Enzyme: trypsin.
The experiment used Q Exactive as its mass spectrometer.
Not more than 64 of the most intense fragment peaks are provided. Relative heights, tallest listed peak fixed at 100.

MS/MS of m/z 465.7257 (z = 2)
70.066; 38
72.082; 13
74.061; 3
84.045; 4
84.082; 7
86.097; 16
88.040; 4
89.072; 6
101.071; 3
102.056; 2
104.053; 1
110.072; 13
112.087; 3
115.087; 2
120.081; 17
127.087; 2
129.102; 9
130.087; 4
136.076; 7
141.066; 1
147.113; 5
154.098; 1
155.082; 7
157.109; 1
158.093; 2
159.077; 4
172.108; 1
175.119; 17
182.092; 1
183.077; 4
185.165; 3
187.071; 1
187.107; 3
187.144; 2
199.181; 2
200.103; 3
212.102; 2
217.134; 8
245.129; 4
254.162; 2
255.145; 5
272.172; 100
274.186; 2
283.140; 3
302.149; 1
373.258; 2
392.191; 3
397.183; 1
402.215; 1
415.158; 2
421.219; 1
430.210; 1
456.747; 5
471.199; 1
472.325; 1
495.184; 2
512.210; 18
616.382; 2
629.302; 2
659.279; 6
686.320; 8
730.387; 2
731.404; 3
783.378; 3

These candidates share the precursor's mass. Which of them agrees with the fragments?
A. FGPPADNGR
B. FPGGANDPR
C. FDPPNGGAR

Selected: B, FPGGANDPR.

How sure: secure, 99%
Annotation: y_2 (272.17), imm P (70.07), int PGGAND (512.21), imm F (120.08), y_1 (175.12), y_7 (686.32), a_2 (217.13), int PG (155.08), b_7 (659.28), y_2-NH3 (255.15), b_2 (245.13), imm D (88.04), y_8(2+) (392.19), int PGGA (283.14), y_8 (783.38), imm R-NH3 (112.09), y_1-NH3 (158.09), int PGG (212.10), y_2-H2O (254.16), y_6 (629.30), int PG-CO (127.09), int PGGAN (397.18), a_5 (402.22), b_3 (302.15), b_5 (430.21), y_1-H2O (157.11)